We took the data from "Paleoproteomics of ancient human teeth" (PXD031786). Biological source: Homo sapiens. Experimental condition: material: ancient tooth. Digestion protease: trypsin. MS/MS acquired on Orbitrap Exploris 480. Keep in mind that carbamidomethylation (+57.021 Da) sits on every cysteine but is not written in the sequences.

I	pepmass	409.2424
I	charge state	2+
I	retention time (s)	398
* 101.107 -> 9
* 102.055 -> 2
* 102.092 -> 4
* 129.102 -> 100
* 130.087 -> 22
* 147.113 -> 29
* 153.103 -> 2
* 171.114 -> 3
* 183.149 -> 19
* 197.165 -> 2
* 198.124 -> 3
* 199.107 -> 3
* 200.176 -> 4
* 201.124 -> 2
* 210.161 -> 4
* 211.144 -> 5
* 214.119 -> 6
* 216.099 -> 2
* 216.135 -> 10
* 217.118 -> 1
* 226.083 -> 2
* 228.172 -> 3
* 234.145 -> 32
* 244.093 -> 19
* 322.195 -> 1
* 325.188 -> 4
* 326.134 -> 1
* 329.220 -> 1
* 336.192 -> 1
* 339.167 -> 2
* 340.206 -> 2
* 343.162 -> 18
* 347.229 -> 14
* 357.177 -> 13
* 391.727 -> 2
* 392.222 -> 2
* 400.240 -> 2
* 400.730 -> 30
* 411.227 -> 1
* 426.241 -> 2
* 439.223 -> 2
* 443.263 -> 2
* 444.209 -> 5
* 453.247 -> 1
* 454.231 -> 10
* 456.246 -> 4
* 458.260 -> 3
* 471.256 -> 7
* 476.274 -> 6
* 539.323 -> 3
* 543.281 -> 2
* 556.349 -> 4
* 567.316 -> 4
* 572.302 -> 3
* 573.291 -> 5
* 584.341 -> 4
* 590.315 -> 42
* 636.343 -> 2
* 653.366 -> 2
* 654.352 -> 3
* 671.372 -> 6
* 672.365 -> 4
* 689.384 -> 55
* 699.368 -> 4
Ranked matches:
1. KVNEISK - fair, 75%
Precursor neutral mass: 816.470 Da
Fragment assignments: 129.102 y1-H2O; 689.384 y6; 590.315 y5; 234.145 y2; 400.730 prec-NH3++; 147.113 y1; 130.087 y1-NH3; 244.093 int NE; 343.162 int VNE; 347.229 y3; 357.177 int NEI; 216.135 y2-H2O; 454.231 b4-NH3; 101.107 a1; 471.256 b4; 476.274 y4; 214.119 int VN; 671.372 b6; 573.291 y5-NH3; 444.209 int NEIS; 211.144 b2-NH3; 556.349 a5; 567.316 b5-NH3; 456.246 int VNEI; 200.176 a2; 325.188 b3-NH3; 584.341 b5; 210.161 b2-H2O; 228.172 b2; 458.260 y4-H2O; 654.352 b6-NH3; 572.302 y5-H2O; 216.099 int NE-CO; 653.366 b6-H2O; 226.083 int NE-H2O; 400.240 prec-H2O++; 102.055 E immonium; 339.167 int NEI-H2O; 443.263 a4; 201.124 int IS; 217.118 y2-NH3; 329.220 y3-H2O; 336.192 b6++; 453.247 b4-H2O